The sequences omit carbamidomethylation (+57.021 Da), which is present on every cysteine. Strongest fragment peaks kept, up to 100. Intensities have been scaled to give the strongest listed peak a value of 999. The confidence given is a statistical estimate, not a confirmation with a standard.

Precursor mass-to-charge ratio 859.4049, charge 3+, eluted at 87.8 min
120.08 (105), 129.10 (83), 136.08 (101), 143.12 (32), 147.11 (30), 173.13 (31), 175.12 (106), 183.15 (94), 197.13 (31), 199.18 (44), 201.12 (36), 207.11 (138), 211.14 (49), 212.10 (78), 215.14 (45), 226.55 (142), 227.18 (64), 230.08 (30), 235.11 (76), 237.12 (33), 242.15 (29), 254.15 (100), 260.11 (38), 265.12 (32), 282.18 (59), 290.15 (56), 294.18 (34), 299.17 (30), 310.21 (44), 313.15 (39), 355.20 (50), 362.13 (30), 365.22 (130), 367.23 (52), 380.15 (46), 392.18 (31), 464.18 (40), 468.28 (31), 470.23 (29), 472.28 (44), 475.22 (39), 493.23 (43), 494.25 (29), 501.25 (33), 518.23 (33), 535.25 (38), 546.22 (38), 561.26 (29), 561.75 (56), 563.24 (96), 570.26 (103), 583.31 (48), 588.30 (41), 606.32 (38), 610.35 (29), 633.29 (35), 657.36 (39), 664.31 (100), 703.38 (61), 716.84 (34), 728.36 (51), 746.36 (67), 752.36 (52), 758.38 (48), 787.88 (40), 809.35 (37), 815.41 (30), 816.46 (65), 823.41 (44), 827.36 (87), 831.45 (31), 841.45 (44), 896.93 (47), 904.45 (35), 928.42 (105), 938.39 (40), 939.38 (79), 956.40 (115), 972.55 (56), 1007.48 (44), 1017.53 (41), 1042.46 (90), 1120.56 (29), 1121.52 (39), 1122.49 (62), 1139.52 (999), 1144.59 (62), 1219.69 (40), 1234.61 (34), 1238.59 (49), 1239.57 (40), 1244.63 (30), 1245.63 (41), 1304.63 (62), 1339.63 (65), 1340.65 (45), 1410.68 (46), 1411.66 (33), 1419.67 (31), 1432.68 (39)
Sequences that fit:
  SFDNVTYEPIATVPNTYYYYR (confidence 99%)
PTMs: none
Theoretical neutral mass: 2575.1907 Da
Matched intensity: 56%
Neutral mass: 2575.193 Da
Residues whose order the peaks leave open: S1-F2, D3-N4, P9-I10, T16-Y18
Annotated peaks:
y8: 1139.52
a2: 207.11
b8: 956.40
y1: 175.12
y6: 928.42
immonium F: 120.08
y8^2: 570.26
immonium Y: 136.08
b6: 664.31
b5: 563.24
internal PI-28: 183.15
y7: 1042.46
b7: 827.36
b8-17: 939.38
internal PN: 212.10
b2: 235.11
y10: 1339.63
y8-17: 1122.49
internal PIA: 282.18
y8-17^2: 561.75
internal PI: 211.14
y9: 1238.59
y11: 1410.68
y16^2: 1007.48
internal VTYE: 493.23
b4: 464.18
b8-18: 938.39
y8-18: 1121.52
internal PNT: 313.15
b5-17: 546.22
a5: 535.25
b7-18: 809.35
internal VT: 201.12
y3: 501.25
internal TY-28: 237.12
internal TY: 265.12
internal VT-28: 173.13
internal VP: 197.13
b13-18: 1419.67
internal DN: 230.08
y8-18^2: 561.26

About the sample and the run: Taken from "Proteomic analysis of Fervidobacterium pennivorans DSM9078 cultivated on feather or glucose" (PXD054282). The origin of the sample is Fervidobacterium pennivorans DSM 9078. Experimental condition: strain: DSM 9078; genome: CP003260. Protease for the digest: trypsin. The experiment used Orbitrap Exploris 480 as its mass spectrometer.